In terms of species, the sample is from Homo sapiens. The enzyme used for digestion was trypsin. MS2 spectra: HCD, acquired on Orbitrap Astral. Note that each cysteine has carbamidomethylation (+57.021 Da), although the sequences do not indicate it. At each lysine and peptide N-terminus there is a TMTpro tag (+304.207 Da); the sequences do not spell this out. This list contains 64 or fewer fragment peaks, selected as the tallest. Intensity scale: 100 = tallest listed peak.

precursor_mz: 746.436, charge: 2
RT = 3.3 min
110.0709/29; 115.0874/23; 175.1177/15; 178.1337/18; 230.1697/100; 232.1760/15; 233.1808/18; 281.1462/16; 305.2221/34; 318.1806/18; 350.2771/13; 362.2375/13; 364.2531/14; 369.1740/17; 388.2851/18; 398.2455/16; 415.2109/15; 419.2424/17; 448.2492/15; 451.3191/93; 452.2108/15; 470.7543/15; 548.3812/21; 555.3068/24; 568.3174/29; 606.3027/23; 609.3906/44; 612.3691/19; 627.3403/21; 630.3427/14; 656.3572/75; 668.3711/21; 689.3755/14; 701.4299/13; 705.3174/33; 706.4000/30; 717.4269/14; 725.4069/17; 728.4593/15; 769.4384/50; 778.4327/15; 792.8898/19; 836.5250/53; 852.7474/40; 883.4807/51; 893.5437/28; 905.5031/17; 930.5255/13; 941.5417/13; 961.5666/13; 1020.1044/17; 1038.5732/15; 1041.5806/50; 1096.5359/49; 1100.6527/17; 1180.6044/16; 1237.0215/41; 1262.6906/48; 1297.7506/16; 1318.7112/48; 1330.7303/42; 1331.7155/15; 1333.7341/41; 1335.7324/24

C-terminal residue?
Lysine (K)

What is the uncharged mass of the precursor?
Take the m/z, subtract 1.00728, multiply what remains by 2, and you get 1490.857 Da.

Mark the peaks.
{"451.3191": "y1", "609.3906": "y3", "836.5250": "y5", "555.3068": "b2", "656.3572": "b3", "769.4384": "b4", "883.4807": "b5", "706.4000": "y4-NH3", "364.2531": "a1"}

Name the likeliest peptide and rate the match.
SYTLNGTK (high)

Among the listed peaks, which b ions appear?
b2, b3, b4 and b5.